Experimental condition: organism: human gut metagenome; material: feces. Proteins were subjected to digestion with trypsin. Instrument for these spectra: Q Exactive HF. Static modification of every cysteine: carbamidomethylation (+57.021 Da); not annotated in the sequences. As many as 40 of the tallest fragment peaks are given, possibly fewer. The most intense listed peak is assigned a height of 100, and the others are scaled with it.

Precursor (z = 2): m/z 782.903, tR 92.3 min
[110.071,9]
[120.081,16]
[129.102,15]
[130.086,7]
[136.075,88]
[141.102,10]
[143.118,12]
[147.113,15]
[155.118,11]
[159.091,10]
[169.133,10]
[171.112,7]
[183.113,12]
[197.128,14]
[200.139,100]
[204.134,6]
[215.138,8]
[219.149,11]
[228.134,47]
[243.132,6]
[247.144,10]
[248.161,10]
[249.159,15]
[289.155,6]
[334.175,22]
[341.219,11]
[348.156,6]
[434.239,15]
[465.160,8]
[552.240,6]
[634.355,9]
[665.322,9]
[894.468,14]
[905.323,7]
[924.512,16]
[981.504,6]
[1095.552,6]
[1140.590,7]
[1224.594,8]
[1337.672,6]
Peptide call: NIIENSPYSLWTK [99%]
Mods: none; Calculated mass: 1563.7933 Da; Bonds covered: 9 of 12; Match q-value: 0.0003; Precursor neutral mass: 1563.791 Da; Order not shown by the fragments: N1-I2, P7-Y8, S9-L10
Peak assignments:
[110.071,9] [?]
[120.081,16] [?]
[129.102,15] [y1-18]
[130.086,7] [y1-17]
[136.075,88] [imm Y]
[141.102,10] [?]
[143.118,12] [?]
[147.113,15] [y1]
[155.118,11] [?]
[159.091,10] [imm W]
[169.133,10] [?]
[171.112,7] [?]
[183.113,12] [?]
[197.128,14] [?]
[200.139,100] [a2]
[204.134,6] [?]
[215.138,8] [int. IE-28]
[219.149,11] [?]
[228.134,47] [b2]
[243.132,6] [int. IE]
[247.144,10] [?]
[248.161,10] [y2]
[249.159,15] [?]
[289.155,6] [?]
[334.175,22] [?]
[341.219,11] [b3]
[348.156,6] [int. SPY]
[434.239,15] [y3]
[465.160,8] [?]
[552.240,6] [?]
[634.355,9] [y5]
[665.322,9] [?]
[894.468,14] [y7]
[905.323,7] [?]
[924.512,16] [?]
[981.504,6] [y8]
[1095.552,6] [y9]
[1140.590,7] [?]
[1224.594,8] [y10]
[1337.672,6] [y11]